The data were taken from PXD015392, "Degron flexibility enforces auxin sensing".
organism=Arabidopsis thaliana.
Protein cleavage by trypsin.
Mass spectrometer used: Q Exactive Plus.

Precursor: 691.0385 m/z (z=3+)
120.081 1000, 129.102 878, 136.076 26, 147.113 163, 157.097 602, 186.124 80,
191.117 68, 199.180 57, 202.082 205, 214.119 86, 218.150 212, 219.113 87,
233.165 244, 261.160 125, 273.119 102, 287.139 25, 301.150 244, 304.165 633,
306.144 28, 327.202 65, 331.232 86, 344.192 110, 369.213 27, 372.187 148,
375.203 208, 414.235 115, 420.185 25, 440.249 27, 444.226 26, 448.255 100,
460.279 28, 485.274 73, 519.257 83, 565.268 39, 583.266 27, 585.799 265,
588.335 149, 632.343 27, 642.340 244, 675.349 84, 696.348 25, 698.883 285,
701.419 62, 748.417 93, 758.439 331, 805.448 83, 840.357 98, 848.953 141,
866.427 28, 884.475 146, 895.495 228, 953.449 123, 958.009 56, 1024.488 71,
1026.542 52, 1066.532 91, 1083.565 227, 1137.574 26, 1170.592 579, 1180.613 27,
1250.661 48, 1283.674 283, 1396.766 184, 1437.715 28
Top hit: [+43.0058]-LFASNVLISGMHGLGAEIAK - high
Modified residues: carbamylation on the N-terminus
Calculated mass: 2070.0932 Da
Precursor error: +0.2 ppm
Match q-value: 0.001
Neutral mass: 2070.094 Da
Labelled peaks:
- 120.081: immonium F
- 129.102: a(1)
- 147.113: y(1)
- 157.097: b(1)
- 186.124: NV-CO internal
- 191.117: FA-CO internal
- 202.082: SN internal
- 214.119: NV internal
- 218.150: y(2)
- 219.113: FA internal
- 273.119: ASN internal
- 301.150: SNV internal
- 304.165: b(2)
- 306.144: FAS internal
- 327.202: NVL internal
- 331.232: y(3)
- 372.187: ASNV internal
- 375.203: b(3)
- 414.235: SNVL internal
- 420.185: FASN internal
- 444.226: b(4)-H2O
- 448.255: y(9)(2+)
- 460.279: y(4)
- 585.799: y(12)(2+)
- 588.335: y(6)
- 642.340: y(13)(2+)
- 675.349: b(6)
- 698.883: y(14)(2+)
- 701.419: y(7)
- 748.417: y(15)(2+)
- 758.439: y(8)
- 805.448: y(16)(2+)
- 848.953: y(17)(2+)
- 884.475: y(18)(2+)
- 895.495: y(9)
- 958.009: y(19)(2+)
- 1026.542: y(10)
- 1066.532: y(11)-NH3
- 1083.565: y(11)
- 1170.592: y(12)
- 1283.674: y(13)
- 1396.766: y(14)